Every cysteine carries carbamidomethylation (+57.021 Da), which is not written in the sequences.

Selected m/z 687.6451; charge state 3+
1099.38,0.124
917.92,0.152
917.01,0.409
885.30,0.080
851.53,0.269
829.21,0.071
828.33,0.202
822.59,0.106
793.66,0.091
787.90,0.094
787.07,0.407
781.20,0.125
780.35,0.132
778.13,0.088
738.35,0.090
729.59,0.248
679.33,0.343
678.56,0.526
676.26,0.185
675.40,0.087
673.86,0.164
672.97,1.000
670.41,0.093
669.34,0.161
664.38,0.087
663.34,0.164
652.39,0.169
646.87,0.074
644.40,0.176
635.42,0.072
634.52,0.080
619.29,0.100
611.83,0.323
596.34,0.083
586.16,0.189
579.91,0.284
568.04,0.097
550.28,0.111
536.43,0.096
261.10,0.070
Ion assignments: y8^2+ at 536.43, y14^3+ at 568.04, y9^2+ at 579.91, b5-H2O at 586.16, y15^3+ at 611.83, y5-H2O at 634.52, y10^2+ at 644.40, y5 at 652.39, y11^2+ at 672.97, y12^2+ at 729.59, y6 at 780.35, y13^2+ at 787.07, y14^2+ at 851.53, b8-H2O at 885.30, y15^2+ at 917.01
Candidate: EVMEDLGESKYQNAEYR
Reliability: high
Calculated monoisotopic mass: 2059.9157 Da
Mass error: -1.1 ppm
Matched intensity: 53%
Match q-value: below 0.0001
Neutral mass: 2059.913 Da
Order not fixed by the main ion series: E1-V2, K10-Y11, N13-R17

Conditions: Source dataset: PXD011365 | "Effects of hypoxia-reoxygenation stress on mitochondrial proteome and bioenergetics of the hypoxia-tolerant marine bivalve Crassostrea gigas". Sample organism: Magallana gigas. Experimental condition: material: gill mitochondria; extract: phosphoprotein-enriched mitochondrial proteins. Cleaved with trypsin. Fragment m/z values are accurate only to about 0.5.